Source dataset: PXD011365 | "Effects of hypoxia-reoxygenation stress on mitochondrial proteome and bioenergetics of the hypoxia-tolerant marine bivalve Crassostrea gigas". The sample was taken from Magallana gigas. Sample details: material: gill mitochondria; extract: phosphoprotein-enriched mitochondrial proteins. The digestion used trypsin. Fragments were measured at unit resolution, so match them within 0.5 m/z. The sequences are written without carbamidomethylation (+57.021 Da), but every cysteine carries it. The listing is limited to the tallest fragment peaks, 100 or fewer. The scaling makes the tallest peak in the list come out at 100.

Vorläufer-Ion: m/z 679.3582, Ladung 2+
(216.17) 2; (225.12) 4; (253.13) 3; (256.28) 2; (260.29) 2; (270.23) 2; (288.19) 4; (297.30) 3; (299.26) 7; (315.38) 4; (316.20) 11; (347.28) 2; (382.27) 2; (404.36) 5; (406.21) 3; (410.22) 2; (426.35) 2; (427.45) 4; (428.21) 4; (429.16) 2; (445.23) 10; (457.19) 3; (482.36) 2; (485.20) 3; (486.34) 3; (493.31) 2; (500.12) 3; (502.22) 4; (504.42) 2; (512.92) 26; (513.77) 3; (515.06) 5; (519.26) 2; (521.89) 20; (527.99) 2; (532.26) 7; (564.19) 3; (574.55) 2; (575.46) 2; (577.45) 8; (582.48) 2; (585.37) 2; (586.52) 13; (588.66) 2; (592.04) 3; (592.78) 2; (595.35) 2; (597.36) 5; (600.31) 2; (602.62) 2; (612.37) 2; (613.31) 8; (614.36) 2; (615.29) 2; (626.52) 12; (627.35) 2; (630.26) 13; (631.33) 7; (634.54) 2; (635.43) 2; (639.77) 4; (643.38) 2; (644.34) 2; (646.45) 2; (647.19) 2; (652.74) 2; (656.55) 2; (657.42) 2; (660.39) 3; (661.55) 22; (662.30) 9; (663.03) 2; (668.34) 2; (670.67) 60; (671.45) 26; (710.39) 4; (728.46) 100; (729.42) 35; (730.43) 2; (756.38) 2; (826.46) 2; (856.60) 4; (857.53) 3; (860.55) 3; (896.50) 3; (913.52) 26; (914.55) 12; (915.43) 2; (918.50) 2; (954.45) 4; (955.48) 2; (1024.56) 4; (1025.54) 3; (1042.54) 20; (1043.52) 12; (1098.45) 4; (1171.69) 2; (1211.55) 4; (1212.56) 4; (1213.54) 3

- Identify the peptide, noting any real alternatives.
  1. WEEGKPVQGSLK (almost certain)

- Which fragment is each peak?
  {"a2": 288.19, "b2 or y6^2": 316.20, "y4": 404.36, "b3": 445.23, "b4": 502.22, "y10-H2O^2": 512.92, "y10^2": 521.89, "y5": 532.26, "y11-H2O^2": 577.45, "y11^2": 586.52, "b5-H2O": 612.37, "b5": 630.26, "prec-H2O^2": 670.67, "y7": 728.46, "y7 isotope": 729.42, "b7": 826.46, "y8": 856.60, "y8 isotope": 857.53, "y9-NH3": 896.50, "y9": 913.52, "y9 isotope": 914.55, "b8": 954.45, "b8 isotope": 955.48, "y10-H2O": 1024.56, "y10": 1042.54, "y10 isotope": 1043.52, "b10": 1098.45, "y11": 1171.69, "b11": 1211.55, "b11 isotope": 1212.56}